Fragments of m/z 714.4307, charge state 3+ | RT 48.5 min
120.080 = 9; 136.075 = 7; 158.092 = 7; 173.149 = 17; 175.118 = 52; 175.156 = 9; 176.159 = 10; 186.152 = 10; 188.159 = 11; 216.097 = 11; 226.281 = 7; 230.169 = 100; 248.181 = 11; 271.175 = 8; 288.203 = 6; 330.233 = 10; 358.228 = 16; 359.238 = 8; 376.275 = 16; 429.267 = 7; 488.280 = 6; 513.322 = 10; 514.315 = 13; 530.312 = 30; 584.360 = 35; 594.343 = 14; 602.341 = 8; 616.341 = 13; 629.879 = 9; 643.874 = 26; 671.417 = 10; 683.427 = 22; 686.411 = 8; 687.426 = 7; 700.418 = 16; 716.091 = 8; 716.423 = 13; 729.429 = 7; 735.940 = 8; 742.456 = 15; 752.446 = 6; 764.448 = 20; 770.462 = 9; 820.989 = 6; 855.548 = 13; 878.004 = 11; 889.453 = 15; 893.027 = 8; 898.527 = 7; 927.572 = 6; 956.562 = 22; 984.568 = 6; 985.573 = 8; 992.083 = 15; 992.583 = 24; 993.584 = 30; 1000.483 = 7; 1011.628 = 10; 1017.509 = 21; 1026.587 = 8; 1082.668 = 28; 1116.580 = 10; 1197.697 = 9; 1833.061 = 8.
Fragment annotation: 175.118 [y1 +R]; 288.203 [y2 +L]; 671.417 [y6]; 742.456 [y7 +A]; 855.548 [y8 +I]; 1011.628 [y10 +GV]; 1082.668 [y11 +A]; 358.228 [b1 +[+229.1629]-Q]; 429.267 [b2 +A]; 530.312 [b3 +T]; 594.343 [b7++]; 643.874 [b8++ +V]; 700.418 [b9++ +I]; 735.940 [b10++ +A]; 764.448 [b11++ +G]; 820.989 [b12++ +L]; 878.004 [b13++ +N]; 158.092 [y1-NH3]; 271.175 [y2-NH3]; 330.233 [a1]; 230.169 [cleaved tag]
Match: [+229.1629]-QATK[+229.1629]D[+57.0215]AGVIAGLNVLR (possible)

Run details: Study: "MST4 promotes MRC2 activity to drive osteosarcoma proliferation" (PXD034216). Organism(s): Homo sapiens. Sample details: strain: SaOS-2; material: osteosarcoma cells; tmt mix: MST4 overexpression and empty vector control, three replicates each. The digest was prepared with trypsin. MS2 spectra: HCD, acquired on Orbitrap Fusion.